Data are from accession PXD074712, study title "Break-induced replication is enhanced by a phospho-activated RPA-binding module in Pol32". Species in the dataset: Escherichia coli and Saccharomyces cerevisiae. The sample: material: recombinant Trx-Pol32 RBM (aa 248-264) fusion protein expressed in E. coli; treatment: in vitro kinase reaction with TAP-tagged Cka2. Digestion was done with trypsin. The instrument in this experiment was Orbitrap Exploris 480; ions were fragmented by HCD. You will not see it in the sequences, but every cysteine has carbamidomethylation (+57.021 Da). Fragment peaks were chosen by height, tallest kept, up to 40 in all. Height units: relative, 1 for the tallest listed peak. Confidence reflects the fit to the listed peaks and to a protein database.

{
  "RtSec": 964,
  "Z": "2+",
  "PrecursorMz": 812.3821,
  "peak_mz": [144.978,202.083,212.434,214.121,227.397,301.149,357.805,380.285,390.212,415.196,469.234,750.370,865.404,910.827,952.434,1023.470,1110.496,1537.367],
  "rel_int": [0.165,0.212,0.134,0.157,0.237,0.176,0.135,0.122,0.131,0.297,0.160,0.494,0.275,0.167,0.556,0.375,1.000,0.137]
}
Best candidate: VNSNVSASN[Deamidated]STTAGTGR [almost certain]
Chemical formula: C62H106N22O29
Theoretical neutral mass: 1622.7496 Da
Precursor error: +0.0 ppm
Cleavages seen: 9 of 16
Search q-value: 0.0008
Neutral mass: 1622.750 Da
Peaks accounted for: 390.21 -> y(4); 750.37 -> y(8); 865.40 -> y(9); 952.43 -> y(10); 1023.47 -> y(11); 1110.50 -> y(12); 214.12 -> b(2); 301.15 -> b(3); 415.20 -> b(4); 202.08 -> int. NS